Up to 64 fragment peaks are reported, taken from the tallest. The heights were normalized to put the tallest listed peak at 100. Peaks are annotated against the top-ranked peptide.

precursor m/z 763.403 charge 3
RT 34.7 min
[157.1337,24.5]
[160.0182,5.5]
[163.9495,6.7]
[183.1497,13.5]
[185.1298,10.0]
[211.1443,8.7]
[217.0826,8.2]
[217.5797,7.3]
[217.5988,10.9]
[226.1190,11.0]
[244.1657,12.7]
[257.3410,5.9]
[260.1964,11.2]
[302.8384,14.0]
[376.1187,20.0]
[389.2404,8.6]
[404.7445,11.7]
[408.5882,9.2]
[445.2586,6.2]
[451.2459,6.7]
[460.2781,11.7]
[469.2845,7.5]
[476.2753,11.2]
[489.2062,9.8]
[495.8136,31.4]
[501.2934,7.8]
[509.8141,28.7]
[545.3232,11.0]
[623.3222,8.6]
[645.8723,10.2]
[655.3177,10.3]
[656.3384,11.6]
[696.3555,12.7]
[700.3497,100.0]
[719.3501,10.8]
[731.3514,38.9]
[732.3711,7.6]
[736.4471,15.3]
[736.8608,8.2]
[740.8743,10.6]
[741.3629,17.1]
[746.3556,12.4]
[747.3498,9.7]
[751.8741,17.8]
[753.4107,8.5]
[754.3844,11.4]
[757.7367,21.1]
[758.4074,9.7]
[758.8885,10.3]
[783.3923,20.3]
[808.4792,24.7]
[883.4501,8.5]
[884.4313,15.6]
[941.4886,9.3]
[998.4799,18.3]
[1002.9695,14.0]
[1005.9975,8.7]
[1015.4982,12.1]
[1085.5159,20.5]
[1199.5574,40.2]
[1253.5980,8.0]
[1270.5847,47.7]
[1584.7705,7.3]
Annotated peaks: 260.1964 y2; 389.2404 y3; 476.2753 y4; 696.3555 y6; 783.3923 y7; 884.4313 y8; 998.4799 y9; 1085.5159 y10; 1199.5574 y11; 1270.5847 y12; 740.8743 y14 2+; 185.1298 b2; 469.2845 b4; 808.4792 b7; 404.7445 b7 2+; 509.8141 b9 2+; 545.3232 b10 2+; 645.8723 b12 2+; 753.4107 b14 2+; 501.2934 b9-NH3 2+; 941.4886 b18-H2O 2+; 1005.9975 b19-H2O 2+; 157.1337 a2; 757.7367 precursor-NH3 3+; 183.1497 int PL-CO; 211.1443 int PL; 217.0826 int SE
Potential peptides:
1. AIQRKPNPLANSNTSGYSELK, 99%
Mods: none
Elemental formula: C98H162N30O33
Cleavages seen: 13 of 20
Protein match: E3 ubiquitin-protein ligase TRIP12 (Trip12, G5E870)
Neutral mass: 2287.187 Da

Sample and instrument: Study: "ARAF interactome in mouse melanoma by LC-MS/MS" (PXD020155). Taxon: Mus musculus. The proteins underwent trypsin digestion. The instrument was Q Exactive HF-X, and the fragmentation method was HCD.